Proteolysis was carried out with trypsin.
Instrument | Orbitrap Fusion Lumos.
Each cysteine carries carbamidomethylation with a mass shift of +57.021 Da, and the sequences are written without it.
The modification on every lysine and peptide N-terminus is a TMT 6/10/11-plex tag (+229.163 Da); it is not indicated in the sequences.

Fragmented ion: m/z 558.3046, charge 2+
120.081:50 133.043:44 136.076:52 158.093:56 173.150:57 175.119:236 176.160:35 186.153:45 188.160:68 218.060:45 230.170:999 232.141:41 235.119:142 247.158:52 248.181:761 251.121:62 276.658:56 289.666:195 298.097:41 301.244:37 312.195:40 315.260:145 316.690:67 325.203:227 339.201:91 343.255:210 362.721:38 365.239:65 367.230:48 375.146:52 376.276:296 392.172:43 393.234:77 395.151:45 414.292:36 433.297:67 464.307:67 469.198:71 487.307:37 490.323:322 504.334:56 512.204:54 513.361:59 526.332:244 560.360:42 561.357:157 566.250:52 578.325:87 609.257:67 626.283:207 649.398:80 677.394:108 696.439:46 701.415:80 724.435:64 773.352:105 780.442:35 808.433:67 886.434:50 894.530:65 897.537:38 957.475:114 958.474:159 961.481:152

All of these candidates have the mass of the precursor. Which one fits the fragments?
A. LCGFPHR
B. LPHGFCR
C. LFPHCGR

Final answer: C, LFPHCGR.

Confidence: confident, 99%
Explained peaks:
y1 175.119
y2 232.141
y3 392.172
y5 626.283
y6 773.352
b1 343.255
b2 490.323
b4 724.435
b4++ 362.721
y1-NH3 158.093
y3-NH3 375.146
y4-NH3 512.204
y5-NH3 609.257
a1 315.260
a4 696.439
PHC internal 395.151
imm(F) 120.081
imm(C(cam)) 133.043
intact tag 230.170